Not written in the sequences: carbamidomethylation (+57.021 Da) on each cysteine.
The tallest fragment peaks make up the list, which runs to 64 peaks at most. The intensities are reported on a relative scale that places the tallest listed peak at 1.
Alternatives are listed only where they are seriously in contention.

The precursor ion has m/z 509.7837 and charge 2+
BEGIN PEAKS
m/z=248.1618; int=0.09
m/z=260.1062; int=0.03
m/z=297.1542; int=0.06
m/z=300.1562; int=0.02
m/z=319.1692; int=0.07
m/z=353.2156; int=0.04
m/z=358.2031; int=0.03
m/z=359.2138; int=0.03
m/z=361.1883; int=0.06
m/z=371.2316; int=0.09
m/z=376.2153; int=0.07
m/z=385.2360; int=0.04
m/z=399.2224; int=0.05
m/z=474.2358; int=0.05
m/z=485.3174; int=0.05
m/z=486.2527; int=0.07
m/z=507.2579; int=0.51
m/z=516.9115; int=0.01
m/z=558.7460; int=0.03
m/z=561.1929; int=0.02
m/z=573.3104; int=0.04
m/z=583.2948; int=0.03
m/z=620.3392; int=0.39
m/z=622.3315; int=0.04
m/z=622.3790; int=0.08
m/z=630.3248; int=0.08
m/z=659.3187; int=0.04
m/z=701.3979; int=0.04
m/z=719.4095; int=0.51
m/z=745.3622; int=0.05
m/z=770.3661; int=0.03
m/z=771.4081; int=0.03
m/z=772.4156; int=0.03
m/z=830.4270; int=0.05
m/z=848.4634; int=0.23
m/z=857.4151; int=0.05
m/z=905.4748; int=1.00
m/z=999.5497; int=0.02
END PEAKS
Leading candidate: LGEVIMQTK (high)
Intensity explained: 73%
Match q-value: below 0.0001
Precursor neutral mass: 1017.553 Da
Fragment matches:
| m/z | ion |
|---|---|
| 248.1618 | y2 |
| 260.1062 | internal MQ |
| 300.1562 | b3 |
| 358.2031 | y3-H2O |
| 376.2153 | y3 |
| 399.2224 | b4 |
| 474.2358 | internal IMQT |
| 507.2579 | y4 |
| 620.3392 | y5 |
| 701.3979 | y6-H2O |
| 719.4095 | y6 |
| 771.4081 | b7 |
| 848.4634 | y7 |
| 905.4748 | y8 |

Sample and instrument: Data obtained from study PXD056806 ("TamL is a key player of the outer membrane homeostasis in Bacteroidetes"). The sample comes from Flavobacterium johnsoniae. Sample conditions: medium: CYE medium. Protein digestion was performed with trypsin. Acquired on timsTOF Pro.